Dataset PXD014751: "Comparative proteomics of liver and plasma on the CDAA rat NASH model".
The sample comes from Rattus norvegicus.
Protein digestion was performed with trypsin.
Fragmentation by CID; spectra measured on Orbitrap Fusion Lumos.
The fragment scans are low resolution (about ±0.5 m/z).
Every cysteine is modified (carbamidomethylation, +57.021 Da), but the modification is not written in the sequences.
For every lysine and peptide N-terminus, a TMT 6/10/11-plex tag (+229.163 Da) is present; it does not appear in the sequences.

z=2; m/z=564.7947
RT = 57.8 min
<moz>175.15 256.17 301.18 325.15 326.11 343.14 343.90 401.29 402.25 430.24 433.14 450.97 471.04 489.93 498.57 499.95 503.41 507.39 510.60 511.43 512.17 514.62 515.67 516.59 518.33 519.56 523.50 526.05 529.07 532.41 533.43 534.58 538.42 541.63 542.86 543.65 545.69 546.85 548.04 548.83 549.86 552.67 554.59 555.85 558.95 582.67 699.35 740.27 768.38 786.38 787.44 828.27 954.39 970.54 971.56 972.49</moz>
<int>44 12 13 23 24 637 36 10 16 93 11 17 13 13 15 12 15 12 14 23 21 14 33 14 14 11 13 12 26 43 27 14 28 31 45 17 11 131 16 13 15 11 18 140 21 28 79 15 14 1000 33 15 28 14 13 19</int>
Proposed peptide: AEPSGDPAR
Reliability: firm
Modified residues: only the fixed ones
Chemical formula: C44[13C]4H78N13[15N]O17
Matched intensity: 69%
Cleavages seen: 3 of 8
Specificity: one end was not made by the enzyme
Order not fixed by the main ion series: A1-E2, P3-D6, P7-A8
Peak identities: y1+ 175.15; y3-H2O+ 325.15; y3-NH3+ 326.11; y3+ 343.14; b2+ 430.24; p-H2O++ 555.85; y7+ 699.35; b6+ 786.38; b6+ M+1 787.44; b8+ 954.39